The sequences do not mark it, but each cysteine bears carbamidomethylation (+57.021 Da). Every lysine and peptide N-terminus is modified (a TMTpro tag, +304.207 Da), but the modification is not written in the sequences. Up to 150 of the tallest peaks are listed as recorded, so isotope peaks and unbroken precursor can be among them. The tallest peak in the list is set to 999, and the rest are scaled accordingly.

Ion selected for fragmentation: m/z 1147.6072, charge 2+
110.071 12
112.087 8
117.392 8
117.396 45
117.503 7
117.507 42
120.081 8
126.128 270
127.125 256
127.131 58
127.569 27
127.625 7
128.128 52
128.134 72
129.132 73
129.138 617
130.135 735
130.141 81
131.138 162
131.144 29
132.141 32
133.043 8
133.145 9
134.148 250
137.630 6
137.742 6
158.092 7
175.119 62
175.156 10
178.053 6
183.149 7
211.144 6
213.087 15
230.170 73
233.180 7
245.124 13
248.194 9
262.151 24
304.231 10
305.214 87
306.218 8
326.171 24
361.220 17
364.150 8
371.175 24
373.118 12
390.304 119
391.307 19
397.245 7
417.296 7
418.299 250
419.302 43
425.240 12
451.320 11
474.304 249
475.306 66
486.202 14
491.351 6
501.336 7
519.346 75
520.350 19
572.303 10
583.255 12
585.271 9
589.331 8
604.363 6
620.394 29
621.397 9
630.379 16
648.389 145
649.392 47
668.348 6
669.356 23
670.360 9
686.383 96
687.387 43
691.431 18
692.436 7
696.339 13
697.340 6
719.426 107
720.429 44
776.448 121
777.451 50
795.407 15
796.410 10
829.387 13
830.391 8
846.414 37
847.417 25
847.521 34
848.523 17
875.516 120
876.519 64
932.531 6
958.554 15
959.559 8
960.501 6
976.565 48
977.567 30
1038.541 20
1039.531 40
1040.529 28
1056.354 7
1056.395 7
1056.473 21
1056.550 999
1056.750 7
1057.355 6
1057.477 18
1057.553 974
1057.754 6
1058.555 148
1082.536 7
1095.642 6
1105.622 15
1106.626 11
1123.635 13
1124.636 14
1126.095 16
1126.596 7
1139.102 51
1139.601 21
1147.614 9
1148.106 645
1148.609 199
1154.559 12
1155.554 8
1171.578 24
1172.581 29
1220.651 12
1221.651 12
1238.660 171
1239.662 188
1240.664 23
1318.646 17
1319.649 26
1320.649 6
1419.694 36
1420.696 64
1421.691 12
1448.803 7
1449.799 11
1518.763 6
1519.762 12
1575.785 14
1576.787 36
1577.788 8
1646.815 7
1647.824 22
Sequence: ITEAGVTFDPLCPDLVSR [0.99]
PTMs: only the fixed ones | Theoretical neutral mass: 2293.1949 Da | Error: +2.2 ppm | Taxon: Mus musculus | Observed mass: 2293.200 Da | Order not shown by the fragments: P10-L11
Annotated peaks: 112.087 -> immonium R-17; 120.081 -> immonium F; 126.128 -> reporter; 127.125 -> reporter; 127.131 -> reporter; 128.128 -> reporter; 128.134 -> reporter; 129.132 -> reporter; 129.138 -> reporter; 130.135 -> reporter; 130.141 -> reporter; 131.138 -> reporter; 131.144 -> reporter; 132.141 -> reporter; 133.043 -> immonium C(cam); 133.145 -> reporter; 134.148 -> reporter; 158.092 -> y1-17; 175.119 -> y1; 183.149 -> int. PL-28; 211.144 -> int. PL; 213.087 -> int. DP; 245.124 -> y2-17; 262.151 -> y2; 305.214 -> intact tag; 306.218 -> intact tag iso1; 326.171 -> int. DPL; 361.220 -> y3; 364.150 -> int. TFD; 371.175 -> int. PLC; 373.118 -> int. CPD; 390.304 -> a1; 391.307 -> a1 iso1; 418.299 -> b1; 419.302 -> b1 iso1; 425.240 -> int. PDLV; 474.304 -> y4; 475.306 -> y4 iso1; 486.202 -> int. DPLC; 491.351 -> a2; 501.336 -> b2-18; 519.346 -> b2; 520.350 -> b2 iso1; 572.303 -> y5-17; 583.255 -> int. PLCPD; 589.331 -> y5; 620.394 -> a3; 621.397 -> a3 iso1; 630.379 -> b3-18; 648.389 -> b3; 649.392 -> b3 iso1; 669.356 -> y6-17; 670.360 -> y6-17 iso1; 686.383 -> y6; 687.387 -> y6 iso1; 691.431 -> a4; 692.436 -> a4 iso1; 696.339 -> int. PLCPDL; 697.340 -> int. PLCPDL iso1; 719.426 -> b4; 720.429 -> b4 iso1; 776.448 -> b5; 777.451 -> b5 iso1; 829.387 -> y7-17; 830.391 -> y7-17 iso1; 846.414 -> y7; 847.417 -> y7 iso1; 847.521 -> a6; 848.523 -> a6 iso1; 875.516 -> b6; 876.519 -> b6 iso1; 958.554 -> b7-18; 959.559 -> b7-18 iso1; 976.565 -> b7; 977.567 -> b7 iso1; 1038.541 -> y9-18; 1039.531 -> y9-17; 1040.529 -> y9-17 iso1; 1056.550 -> y9; 1095.642 -> a8; 1105.622 -> b8-18; 1106.626 -> b8-18 iso1; 1123.635 -> b8; 1124.636 -> b8 iso1; 1139.102 -> precursor-17^2; 1139.601 -> precursor-17^2 iso1; 1154.559 -> y10-17; 1155.554 -> y10-17 iso1; 1171.578 -> y10; 1172.581 -> y10 iso1; 1220.651 -> b9-18; 1221.651 -> b9-18 iso1; 1238.660 -> b9; 1239.662 -> b9 iso1; 1240.664 -> b9 iso2; 1318.646 -> y11; 1319.649 -> y11 iso1; 1320.649 -> y11 iso2; 1419.694 -> y12; 1448.803 -> b11; 1449.799 -> b11 iso1; 1518.763 -> y13; 1575.785 -> y14; 1646.815 -> y15

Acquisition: Species listed for the study: Acyrthosiphon pisum and Mus musculus. Sample details: material: tissue membrane protein fraction (pooled TMT mix of six tissues); tmt channels: kidney, heart, brain, liver, brown adipose tissue, white adipose tissue (2 replicates each), tissue mixture; extract: SDC-ACE enriched de-palmitoylated peptides; method: TMTpro labelling, high pH RP fractionation, Orbitrap Exploris 480, HCD; fraction: high pH fraction 05. The protease used was trypsin. For these spectra the fragmentation method was HCD.